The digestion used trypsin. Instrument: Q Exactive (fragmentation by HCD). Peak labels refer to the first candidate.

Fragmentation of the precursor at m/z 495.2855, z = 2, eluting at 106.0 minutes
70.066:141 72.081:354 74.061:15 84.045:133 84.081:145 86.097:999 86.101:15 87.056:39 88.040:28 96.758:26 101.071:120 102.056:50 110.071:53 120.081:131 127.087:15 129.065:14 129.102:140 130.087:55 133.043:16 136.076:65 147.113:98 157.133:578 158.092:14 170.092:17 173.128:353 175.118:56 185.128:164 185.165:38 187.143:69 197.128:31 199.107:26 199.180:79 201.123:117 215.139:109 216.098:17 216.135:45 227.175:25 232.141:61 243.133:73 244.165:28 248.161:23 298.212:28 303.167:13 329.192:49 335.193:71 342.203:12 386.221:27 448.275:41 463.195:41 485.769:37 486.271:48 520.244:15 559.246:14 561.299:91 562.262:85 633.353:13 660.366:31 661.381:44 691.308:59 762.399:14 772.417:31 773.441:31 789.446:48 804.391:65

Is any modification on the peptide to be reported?
No, none.

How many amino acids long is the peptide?
9 residues long.

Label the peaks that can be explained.
147.113  y1 +K
248.161  y2 +T
335.193  y3 +S
448.275  y4 +L
661.381  y6 +NV
789.446  y7 +Q
201.123  b2 +SL
129.102  y1-18
130.087  y1-17
772.417  y7-17
386.221  y7-18(2+)
173.128  a2
72.081  immonium V
74.061  immonium T
84.045  immonium Q-17
84.081  immonium K-17
86.097  immonium L/I
87.056  immonium N
101.071  immonium Q

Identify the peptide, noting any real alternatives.
SLQNVLSTK
Confidence: confident, 99%
Close rivals: none